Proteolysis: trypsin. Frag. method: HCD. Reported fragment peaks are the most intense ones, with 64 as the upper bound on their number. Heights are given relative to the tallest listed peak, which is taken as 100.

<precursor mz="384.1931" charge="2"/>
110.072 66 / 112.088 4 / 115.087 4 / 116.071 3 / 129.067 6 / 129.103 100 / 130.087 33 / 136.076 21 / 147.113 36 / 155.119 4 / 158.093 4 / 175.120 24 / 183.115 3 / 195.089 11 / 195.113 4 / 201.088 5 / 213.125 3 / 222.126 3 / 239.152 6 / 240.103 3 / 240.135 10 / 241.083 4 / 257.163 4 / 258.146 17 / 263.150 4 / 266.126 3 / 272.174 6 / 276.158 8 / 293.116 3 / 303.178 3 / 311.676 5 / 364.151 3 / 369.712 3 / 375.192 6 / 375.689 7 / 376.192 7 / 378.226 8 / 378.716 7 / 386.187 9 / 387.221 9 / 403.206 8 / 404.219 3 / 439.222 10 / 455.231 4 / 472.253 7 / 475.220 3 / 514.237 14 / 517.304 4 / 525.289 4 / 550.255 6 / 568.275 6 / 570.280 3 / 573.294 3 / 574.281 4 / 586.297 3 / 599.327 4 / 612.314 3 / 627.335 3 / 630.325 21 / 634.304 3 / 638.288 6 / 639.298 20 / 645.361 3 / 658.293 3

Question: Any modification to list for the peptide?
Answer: No.

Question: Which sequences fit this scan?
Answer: HGTPAER, secure, 98%

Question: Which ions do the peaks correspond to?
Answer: [(175.120, "y(1) +R"), (472.253, "y(4) +PAE"), (630.325, "y(6) +GT"), (195.089, "b(2) +HG"), (158.093, "y(1)-NH3"), (455.231, "y(4)-NH3"), (612.314, "y(6)-H2O"), (110.072, "immonium H"), (112.088, "immonium R-NH3")]

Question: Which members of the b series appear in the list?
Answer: b2.

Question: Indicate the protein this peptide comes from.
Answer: Splicing factor 3B subunit 4 (CFC21_011154, A0A9R1IVE8), residues 199 to 205 (shared; other genes: 2).